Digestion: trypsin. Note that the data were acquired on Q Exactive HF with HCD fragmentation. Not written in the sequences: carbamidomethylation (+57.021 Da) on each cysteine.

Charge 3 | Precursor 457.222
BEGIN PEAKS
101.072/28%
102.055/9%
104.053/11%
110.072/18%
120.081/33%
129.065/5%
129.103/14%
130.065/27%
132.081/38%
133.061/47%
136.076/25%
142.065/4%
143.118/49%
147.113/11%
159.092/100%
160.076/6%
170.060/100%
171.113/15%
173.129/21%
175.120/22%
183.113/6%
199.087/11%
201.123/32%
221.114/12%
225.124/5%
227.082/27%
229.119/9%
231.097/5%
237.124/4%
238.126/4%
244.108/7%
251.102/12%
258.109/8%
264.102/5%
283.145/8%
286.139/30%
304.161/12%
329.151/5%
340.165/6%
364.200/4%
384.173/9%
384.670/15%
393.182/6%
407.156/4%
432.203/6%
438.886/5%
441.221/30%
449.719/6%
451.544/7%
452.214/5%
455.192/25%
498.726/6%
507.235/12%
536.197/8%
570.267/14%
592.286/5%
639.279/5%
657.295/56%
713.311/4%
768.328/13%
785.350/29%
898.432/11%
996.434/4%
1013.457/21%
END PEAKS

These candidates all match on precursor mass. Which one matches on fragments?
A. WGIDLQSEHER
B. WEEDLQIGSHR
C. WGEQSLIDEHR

Candidate A, WGIDLQSEHER. Matched b and y ions by option: 15 for A, 2 for B and 5 for C.

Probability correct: 99%
Matched peaks: 159.092 is imm W | 657.295 is y5 | 286.139 is int(GID) | 441.221 is y3 | 785.350 is y6 | 101.072 is imm Q | 175.120 is y1 | 1013.457 is y8 | 110.072 is imm H | 384.670 is y6-NH3^2 | 570.267 is y4 | 768.328 is y6-NH3 | 221.114 is y3^2 | 304.161 is y2 | 507.235 is y8^2 | 898.432 is y7 | 384.173 is y6-H2O^2 | 102.055 is imm E | 244.108 is b2 | 451.544 is precursor-NH3^3 | 498.726 is y8-NH3^2 | 393.182 is y6^2 | 449.719 is y7^2 | 639.279 is y5-H2O | 329.151 is y5^2 | 592.286 is y10^2 | 996.434 is y8-NH3